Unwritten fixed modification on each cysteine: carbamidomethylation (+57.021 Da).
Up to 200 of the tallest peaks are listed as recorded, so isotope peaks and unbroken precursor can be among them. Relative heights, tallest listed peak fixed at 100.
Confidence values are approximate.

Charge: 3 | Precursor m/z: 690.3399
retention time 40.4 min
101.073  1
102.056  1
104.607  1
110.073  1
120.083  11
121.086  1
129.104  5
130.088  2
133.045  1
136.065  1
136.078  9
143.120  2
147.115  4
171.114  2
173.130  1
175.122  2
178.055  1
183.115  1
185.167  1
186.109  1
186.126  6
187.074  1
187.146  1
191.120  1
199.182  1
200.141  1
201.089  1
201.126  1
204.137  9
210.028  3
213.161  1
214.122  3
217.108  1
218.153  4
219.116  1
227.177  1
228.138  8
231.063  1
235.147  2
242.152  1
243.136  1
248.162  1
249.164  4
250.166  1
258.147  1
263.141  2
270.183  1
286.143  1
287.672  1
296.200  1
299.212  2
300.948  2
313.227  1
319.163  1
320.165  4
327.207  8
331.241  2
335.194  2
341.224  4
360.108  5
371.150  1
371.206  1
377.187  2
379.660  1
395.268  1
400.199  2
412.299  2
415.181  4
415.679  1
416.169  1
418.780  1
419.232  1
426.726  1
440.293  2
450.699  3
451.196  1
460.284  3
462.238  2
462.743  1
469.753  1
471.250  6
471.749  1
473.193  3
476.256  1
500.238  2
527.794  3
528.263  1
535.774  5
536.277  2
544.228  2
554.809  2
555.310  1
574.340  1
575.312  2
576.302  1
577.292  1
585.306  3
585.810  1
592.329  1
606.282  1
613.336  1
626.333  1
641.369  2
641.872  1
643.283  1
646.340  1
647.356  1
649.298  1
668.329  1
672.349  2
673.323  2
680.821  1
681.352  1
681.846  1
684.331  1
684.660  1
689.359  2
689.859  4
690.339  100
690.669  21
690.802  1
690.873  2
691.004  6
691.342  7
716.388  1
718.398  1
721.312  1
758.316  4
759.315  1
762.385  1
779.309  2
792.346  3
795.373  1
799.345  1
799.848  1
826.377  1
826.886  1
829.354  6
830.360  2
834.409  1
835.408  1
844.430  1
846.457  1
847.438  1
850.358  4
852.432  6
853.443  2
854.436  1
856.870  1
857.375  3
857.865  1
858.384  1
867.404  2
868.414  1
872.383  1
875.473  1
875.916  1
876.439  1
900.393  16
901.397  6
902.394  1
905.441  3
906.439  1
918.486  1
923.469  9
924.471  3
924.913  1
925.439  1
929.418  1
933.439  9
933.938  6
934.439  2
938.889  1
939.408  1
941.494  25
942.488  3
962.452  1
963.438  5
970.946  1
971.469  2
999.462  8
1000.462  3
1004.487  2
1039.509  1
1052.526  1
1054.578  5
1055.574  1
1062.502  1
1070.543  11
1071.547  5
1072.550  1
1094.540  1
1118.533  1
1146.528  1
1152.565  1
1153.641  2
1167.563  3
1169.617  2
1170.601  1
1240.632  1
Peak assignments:
ion	m/z
y1	147.115
y2	204.137
y3	319.163
y5	574.340
y5++	287.672
y7	852.432
y8	923.469
y8++	462.238
y9	1070.543
y9++	535.774
y10	1169.617
y10++	585.306
y15++	835.408
b3	400.199
b4	528.263
b5	643.283
b6	758.316
b6++	379.660
b7	829.354
b7++	415.181
b8	900.393
b8++	450.699
b9	999.462
b9++	500.238
b10	1146.528
b14++	826.377
b15++	875.916
b16++	933.439
y1-H2O	129.104
y1-NH3	130.088
y2-H2O	186.126
y9-H2O	1052.526
y10-H2O++	576.302
b6-NH3++	371.150
b15-NH3++	867.404
b16-NH3++	924.913
a9	971.469
a10	1118.533
p-H2O+++	684.331
p-NH3+++	684.660
p+++	690.339
internal AV-CO	143.120
internal AV	171.114
internal DA	187.074
internal FA-CO	191.120
internal FA	219.116
internal DD	231.063
internal AAV	242.152
internal DRV	371.206
imm. Q	101.073
imm. F	120.083
imm. Y	136.078
imm. F isotope	121.086
b7++ isotope	415.679
y8++ isotope	462.743
y9++ isotope	536.277
y10++ isotope	585.810
p+++ isotope	690.669
p+++ 2nd isotope	691.004
p+++ 3rd isotope	691.342
b6 isotope	759.315
b14++ isotope	826.886
b7 isotope	830.360
y7 isotope	853.443
b8 isotope	901.397
b8 2nd isotope	902.394
y8 isotope	924.471
b16++ isotope	933.938
b16++ 2nd isotope	934.439
b9 isotope	1000.462
y9 isotope	1071.547
y9 2nd isotope	1072.550
Peptide matches:
  RQDQDDAAVFAYDRVDGK (prob. 99%)
Modified residues: none
Precursor error: +17.8 ppm
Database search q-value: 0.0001
Protein match: Alpha,alpha-phosphotrehalase (treC, A0A1D2LT62)
Species: Brochothrix thermosphacta
Order not shown by the fragments: R1-D3, Y12-D13
Probable co-eluting peptide: LLNYLDDTQKR (2+, m/z 689.88): y1 175.122, b2 227.177, b3 341.224, y5 647.356, y6 762.385, y7 875.473

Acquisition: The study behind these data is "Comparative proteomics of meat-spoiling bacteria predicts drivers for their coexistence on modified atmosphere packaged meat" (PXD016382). The sample: material: bacterial cells; medium: meat simulation medium; time: exponential growth phase. The protease used was trypsin. Acquired on Q Exactive HF-X with HCD.